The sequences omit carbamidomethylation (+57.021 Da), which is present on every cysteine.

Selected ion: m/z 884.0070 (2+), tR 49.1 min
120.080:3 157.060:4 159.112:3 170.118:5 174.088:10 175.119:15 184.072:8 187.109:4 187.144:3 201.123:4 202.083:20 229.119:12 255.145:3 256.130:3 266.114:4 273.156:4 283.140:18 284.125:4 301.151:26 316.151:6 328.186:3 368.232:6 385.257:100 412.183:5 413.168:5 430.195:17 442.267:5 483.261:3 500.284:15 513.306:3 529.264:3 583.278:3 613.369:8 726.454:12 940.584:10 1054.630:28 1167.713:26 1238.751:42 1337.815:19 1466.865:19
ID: NSVEVALNK[hydroxyisobutyryl]LLDPIR
Certainty: 90%
Other possibilities: nothing close
Molecular formula: C78H135N21O25 | Theoretical neutral mass: 1765.9938 Da | Precursor mass error: +3.2 ppm | Matched intensity: 95% | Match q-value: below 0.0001 | Observed mass: 1765.999 Da
Fragment annotation: y3 at 385.257 | y10 at 1238.751 | y8 at 1054.630 | y9 at 1167.713 | b3 at 301.151 | b2 at 202.083 | y11 at 1337.815 | y12 at 1466.865 | b3-H2O at 283.140 | b4 at 430.195 | y4 at 500.284 | y1 at 175.119 | y6 at 726.454 | VE internal at 229.119 | y7 at 940.584 | a2 at 174.088 | y5 at 613.369 | b2-H2O at 184.072 | y3-NH3 at 368.232 | SVE internal at 316.151 | b4-H2O at 412.183 | b4-NH3 at 413.168 | LNK[hydroxyisobutyryl] internal at 442.267 | VE-CO internal at 201.123 | b3-NH3 at 284.125 | SV internal at 187.109 | a3 at 273.156 | b6-NH3 at 583.278 | SV-CO internal at 159.112 | b5 at 529.264 | ALNK[hydroxyisobutyryl] internal at 513.306 | y4-NH3 at 483.261 | VEV internal at 328.186

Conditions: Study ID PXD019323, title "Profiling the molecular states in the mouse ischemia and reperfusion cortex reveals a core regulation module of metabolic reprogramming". Sampled organism(s): Mus musculus. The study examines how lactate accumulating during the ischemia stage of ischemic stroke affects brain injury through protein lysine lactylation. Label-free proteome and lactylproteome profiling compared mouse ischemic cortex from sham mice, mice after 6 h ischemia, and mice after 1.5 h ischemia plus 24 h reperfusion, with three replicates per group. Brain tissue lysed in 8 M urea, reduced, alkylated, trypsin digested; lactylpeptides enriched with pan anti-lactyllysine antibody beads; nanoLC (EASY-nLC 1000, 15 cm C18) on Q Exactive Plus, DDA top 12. The digesting enzyme was trypsin. For these measurements the instrument was Q Exactive Plus and fragmentation was done by HCD.